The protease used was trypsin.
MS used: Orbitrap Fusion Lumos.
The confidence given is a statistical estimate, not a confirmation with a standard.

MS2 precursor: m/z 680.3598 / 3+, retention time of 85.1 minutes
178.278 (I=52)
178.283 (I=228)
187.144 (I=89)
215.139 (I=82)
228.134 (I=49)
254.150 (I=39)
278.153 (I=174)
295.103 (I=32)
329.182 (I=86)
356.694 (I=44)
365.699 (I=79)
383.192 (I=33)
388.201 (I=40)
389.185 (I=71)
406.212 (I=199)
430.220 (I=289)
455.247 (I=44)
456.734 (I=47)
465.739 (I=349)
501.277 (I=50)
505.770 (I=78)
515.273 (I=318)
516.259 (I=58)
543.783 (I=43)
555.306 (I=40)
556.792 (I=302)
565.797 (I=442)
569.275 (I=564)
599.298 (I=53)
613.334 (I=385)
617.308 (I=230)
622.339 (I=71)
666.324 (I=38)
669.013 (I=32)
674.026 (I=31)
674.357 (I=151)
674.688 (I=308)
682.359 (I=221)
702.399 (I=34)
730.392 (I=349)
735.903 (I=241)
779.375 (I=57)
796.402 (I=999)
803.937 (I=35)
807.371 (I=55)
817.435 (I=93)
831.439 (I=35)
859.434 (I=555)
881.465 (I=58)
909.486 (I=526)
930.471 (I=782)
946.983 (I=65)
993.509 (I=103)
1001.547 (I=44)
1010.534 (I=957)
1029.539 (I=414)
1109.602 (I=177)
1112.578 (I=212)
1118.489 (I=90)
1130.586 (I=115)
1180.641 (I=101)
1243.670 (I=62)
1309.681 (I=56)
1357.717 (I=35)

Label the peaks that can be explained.
278.153 is y2 +MK, 406.212 is y3 +Q, 569.275 is y4 +Y, 682.359 is y5 +L, 796.402 is y6 +N, 909.486 is y7 +L, 455.247 is y7^2+, 1010.534 is y8 +T, 505.770 is y8^2+, 1109.602 is y9 +V, 555.306 is y9^2+, 1180.641 is y10 +A, 1309.681 is y11 +E, 516.259 is b4, 617.308 is b5 +T, 730.392 is b6 +I, 365.699 is b6^2+, 859.434 is b7 +E, 430.220 is b7^2+, 930.471 is b8 +A, 465.739 is b8^2+, 1029.539 is b9 +V, 515.273 is b9^2+, 1130.586 is b10 +T, 565.797 is b10^2+, 1243.670 is b11 +L, 622.339 is b11^2+, 1357.717 is b12 +N, 735.903 is b13^2+ +L, 817.435 is b14^2+ +Y, 881.465 is b15^2+ +Q, 946.983 is b16^2+ +M, 388.201 is y3-H2O, 389.185 is y3-NH3, 779.375 is y6-NH3, 993.509 is y8-NH3, 599.298 is b5-H2O, 356.694 is b6-H2O^2+, 456.734 is b8-H2O^2+, 1112.578 is b10-H2O, 556.792 is b10-H2O^2+, 613.334 is b11-H2O^2+, 702.399 is a6, 831.439 is a7, 1001.547 is a9, 674.357 is parent-H2O^3+, 674.688 is parent-NH3^3+, 187.144 is internal TI-CO, 215.139 is internal TI, 228.134 is internal LN, 329.182 is internal TLN

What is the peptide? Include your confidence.
RLMDTIEAVTLNLYQMK
Chance of being right: 99%

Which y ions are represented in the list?
y2, y3, y4, y5, y6, y7, y8, y9, y10 and y11.

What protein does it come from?
Putative enoyl-CoA hydratase/isomerase YhaR (yhaR, O07533), residues 78 to 94.

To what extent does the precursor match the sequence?
With a calculated m/z of 680.3603, the error comes to -0.8 ppm.